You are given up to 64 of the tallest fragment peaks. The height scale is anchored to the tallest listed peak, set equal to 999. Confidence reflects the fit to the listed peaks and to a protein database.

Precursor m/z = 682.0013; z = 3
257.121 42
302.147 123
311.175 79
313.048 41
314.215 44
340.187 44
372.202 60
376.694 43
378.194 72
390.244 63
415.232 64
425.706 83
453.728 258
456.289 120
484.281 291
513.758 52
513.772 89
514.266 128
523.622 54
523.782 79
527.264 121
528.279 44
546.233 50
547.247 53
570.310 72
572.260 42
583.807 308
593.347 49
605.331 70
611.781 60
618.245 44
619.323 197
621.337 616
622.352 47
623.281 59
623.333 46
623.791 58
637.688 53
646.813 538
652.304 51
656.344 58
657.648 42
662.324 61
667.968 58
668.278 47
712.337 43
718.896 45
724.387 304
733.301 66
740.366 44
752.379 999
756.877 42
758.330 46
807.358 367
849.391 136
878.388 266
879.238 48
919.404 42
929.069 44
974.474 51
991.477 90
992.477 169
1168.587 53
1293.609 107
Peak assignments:
807.358 → y7+
878.388 → y8+ +A
991.477 → y9+ +L
646.813 → y12++ +PGF
712.337 → y13++ +M
484.281 → b4+
621.337 → b5+ +H
311.175 → b5++
752.379 → b6+ +M
376.694 → b6++
453.728 → b8++ +PG
527.264 → b9++ +F
583.807 → b10++ +L
619.323 → b11++ +A
849.391 → b15++
733.301 → y6-NH3+
456.289 → a4+
593.347 → a5+
724.387 → a6+
257.121 → internal AGQ
302.147 → internal PGF
415.232 → internal PGFL
Call: RDVLHMPGFLAGQC[Carbamidomethyl]DLSK
P(correct): 90%
Modified residues: carbamidomethylation on C14
Elemental formula: C88H142N26O26S2
Precursor mass error: -10.2 ppm
Measured neutral mass: 2042.982 Da

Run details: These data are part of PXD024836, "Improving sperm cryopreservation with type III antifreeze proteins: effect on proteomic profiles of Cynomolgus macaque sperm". For digestion, trypsin was used. What were the spectra measured on? timsTOF Pro.